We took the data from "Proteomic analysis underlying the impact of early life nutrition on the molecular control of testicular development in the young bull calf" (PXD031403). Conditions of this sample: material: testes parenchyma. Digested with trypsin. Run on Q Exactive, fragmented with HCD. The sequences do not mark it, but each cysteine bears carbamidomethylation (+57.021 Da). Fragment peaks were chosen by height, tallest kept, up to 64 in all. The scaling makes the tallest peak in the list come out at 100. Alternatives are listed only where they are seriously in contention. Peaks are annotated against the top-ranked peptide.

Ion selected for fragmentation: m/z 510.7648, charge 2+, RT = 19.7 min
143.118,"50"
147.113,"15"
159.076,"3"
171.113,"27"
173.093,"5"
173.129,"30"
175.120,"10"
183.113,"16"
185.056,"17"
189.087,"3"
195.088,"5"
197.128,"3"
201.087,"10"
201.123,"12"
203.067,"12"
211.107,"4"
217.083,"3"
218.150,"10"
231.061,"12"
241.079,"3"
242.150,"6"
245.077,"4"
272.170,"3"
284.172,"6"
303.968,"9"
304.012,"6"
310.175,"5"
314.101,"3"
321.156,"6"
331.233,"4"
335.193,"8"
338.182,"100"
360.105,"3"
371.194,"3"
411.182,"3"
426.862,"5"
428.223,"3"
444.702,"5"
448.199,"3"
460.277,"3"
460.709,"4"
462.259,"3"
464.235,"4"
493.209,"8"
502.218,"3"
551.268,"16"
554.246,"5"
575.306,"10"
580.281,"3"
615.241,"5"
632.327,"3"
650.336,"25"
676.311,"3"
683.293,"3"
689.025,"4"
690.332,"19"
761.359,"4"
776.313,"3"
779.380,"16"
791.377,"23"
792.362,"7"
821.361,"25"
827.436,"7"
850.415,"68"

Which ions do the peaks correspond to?
* 147.113 = y1 +K
* 335.193 = y3 +ST
* 464.235 = y4 +E
* 551.268 = y5 +S
* 650.336 = y6 +V
* 779.380 = y7 +E
* 850.415 = y8 +A
* 171.113 = b2 +AV
* 242.150 = b3 +A
* 371.194 = b4 +E
* 632.327 = y6-H2O
* 143.118 = a2

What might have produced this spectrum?
AVAEVSESTK
Probability correct: 0.99
Close rivals: none close

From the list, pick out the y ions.
y1, y3, y4, y5, y6, y7 and y8.

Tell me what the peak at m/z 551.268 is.
Peak at m/z 551.268, assigned y5: the last 5 residues (SESTK), charge 1+.

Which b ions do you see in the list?
b2, b3 and b4.

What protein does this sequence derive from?
Rab GTPase-binding effector protein 2 (RABEP2, A4FUG8), residues 58 to 67.